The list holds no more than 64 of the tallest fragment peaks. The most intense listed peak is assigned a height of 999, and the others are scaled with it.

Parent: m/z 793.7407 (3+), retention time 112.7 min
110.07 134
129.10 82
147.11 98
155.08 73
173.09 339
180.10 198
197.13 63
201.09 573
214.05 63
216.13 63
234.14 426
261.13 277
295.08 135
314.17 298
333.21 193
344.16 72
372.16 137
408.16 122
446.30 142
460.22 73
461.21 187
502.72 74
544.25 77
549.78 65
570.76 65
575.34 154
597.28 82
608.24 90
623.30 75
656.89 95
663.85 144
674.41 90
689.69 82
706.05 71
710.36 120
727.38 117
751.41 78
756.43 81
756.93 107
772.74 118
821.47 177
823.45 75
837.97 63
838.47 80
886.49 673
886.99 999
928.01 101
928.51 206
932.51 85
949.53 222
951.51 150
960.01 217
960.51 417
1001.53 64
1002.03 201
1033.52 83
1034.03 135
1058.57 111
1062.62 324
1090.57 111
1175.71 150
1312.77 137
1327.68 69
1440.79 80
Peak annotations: y1 +K = 147.11, y2 +S = 234.14, y3 +V = 333.21, y4 +L = 446.30, y5 +E = 575.34, y6 +V = 674.41, y7 +F = 821.47, y8 +Q = 949.53, y9 +L = 1062.62, y10 +L = 1175.71, y11 +H = 1312.77, y11^2 = 656.89, y13^2 +AQ = 756.43, y14^2 +Y = 837.97, y15^2 +P = 886.49, y16^2 +M[Oxidation] = 960.01, y17^2 +M[Oxidation] = 1033.52, b2 +AE = 201.09, b3 +L = 314.17, b4 +M[Oxidation] = 461.21, b5 +M[Oxidation] = 608.24, y1-H2O = 129.10, y2-H2O = 216.13, y8-NH3 = 932.51, y16-CH4SO^2 = 928.01, y17-CH4SO^2 = 1001.53, b5-CH4SO = 544.25, a2 = 173.09, int. LM[Oxidation] = 261.13, int. M[Oxidation]M[Oxidation] = 295.08, int. LM[Oxidation]M[Oxidation] = 408.16, int. PYAQ = 460.22, int. PYAQH = 597.28, int. PYAQHL = 710.36, imm H = 110.07, y13^2 13C = 756.93, y14^2 13C = 838.47, y15^2 13C = 886.99, y16-CH4SO^2 13C = 928.51, y16^2 13C = 960.51, y17^2 13C = 1034.03
Candidates, best first:
1. AELM[Oxidation]M[Oxidation]PYAQHLLQFVELVSK, very strong, 99%
Residues the ladder does not order: A1-E2, A8-Q9

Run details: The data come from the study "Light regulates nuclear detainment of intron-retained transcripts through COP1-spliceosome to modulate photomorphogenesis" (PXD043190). Origin (species): Arabidopsis thaliana. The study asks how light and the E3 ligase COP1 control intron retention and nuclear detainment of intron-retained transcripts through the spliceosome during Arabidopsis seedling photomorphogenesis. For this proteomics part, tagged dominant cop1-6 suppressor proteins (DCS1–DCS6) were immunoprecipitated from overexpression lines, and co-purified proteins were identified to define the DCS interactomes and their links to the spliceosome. Conditions of this sample: genotype: DCS3 overexpression (HA tag); treatment: immunoprecipitation bait DCS3 (HA tag). Proteins were digested with trypsin. The spectra come from Orbitrap Fusion, and fragmentation was by HCD.